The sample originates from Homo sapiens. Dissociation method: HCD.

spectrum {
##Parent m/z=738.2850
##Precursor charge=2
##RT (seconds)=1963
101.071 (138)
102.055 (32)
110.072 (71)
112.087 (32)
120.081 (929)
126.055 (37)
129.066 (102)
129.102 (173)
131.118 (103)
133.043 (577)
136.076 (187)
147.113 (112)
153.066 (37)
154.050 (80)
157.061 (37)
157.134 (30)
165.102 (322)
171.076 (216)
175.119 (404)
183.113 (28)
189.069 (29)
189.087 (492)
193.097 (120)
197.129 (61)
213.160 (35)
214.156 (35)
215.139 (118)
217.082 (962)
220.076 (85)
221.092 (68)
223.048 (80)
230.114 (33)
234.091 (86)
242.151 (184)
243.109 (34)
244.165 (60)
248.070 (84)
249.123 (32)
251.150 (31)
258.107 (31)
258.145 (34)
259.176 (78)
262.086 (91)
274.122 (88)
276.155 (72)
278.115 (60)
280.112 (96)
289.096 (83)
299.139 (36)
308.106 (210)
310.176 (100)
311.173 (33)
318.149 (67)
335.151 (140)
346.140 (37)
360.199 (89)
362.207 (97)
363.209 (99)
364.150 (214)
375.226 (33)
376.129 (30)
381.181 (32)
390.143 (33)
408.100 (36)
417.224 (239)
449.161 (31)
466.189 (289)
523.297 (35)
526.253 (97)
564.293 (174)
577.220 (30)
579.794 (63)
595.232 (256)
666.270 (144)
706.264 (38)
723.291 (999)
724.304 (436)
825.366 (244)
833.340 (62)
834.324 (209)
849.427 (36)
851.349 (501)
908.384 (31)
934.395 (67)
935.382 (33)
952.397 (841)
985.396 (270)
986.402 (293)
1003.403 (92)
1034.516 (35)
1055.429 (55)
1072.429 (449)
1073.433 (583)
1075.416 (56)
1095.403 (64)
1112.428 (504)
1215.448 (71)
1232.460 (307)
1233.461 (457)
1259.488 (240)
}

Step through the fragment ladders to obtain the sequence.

The precursor m/z of 738.2850 at charge 2+ translates to a neutral mass of 1474.555 Da.

Stepping through the y ions from the C-terminus, beginning from water plus a proton (19.018):
y1 175.119: +156.101 = R
y2 335.151: +160.032 = C(+57.02)
y3 466.189: +131.038 = M
y4 595.232: +129.043 = E
y5 666.270: +71.038 = A
y6 723.291: +57.021 = G
y7 851.349: +128.058 = Q
y8 952.397: +101.048 = T
y9 1112.428: +160.031 = C(+57.02)
y10 1259.488: +147.060 = F
Step from the last y ion to MH+: 216.07 = a gap that may be D + T, or E + S (this step gives no order)

b ladder (N-terminus first), start = proton (1.007):
b2 217.082: +216.075 = a gap that may be D + T, or E + S (this step gives no order)
b3 364.150: +147.068 = F

Putting the steps together: {216.075}FC[Carbamidomethyl]TQGAEMC[Carbamidomethyl]R. This is not a full sequence.

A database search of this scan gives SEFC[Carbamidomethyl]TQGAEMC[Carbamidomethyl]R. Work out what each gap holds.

The gap of 216.075 is SE, calculated 216.075.
Whole peptide: calculated 1474.564 Da, measured 1474.555.

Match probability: 0.90
Peaks accounted for: [(175.119, "y1"), (335.151, "y2"), (466.189, "y3"), (595.232, "y4"), (666.270, "y5"), (723.291, "y6"), (851.349, "y7"), (952.397, "y8"), (1112.428, "y9"), (1259.488, "y10"), (217.082, "b2"), (364.150, "b3"), (449.161, "y3-NH3"), (577.220, "y4-H2O"), (706.264, "y6-NH3"), (833.340, "y7-H2O"), (834.324, "y7-NH3"), (934.395, "y8-H2O"), (1095.403, "y9-NH3"), (346.140, "b3-H2O"), (189.087, "a2"), (129.066, "int(GA)"), (230.114, "int(TQ)"), (234.091, "int(C[Carbamidomethyl]T-CO)"), (258.107, "int(GAE)"), (262.086, "int(C[Carbamidomethyl]T)"), (280.112, "int(FC[Carbamidomethyl]-CO)"), (308.106, "int(FC[Carbamidomethyl])"), (390.143, "int(C[Carbamidomethyl]TQ)"), (101.071, "imm(Q)"), (102.055, "imm(E)"), (112.087, "imm(R-NH3)"), (120.081, "imm(F)"), (133.043, "imm(C(cam))")]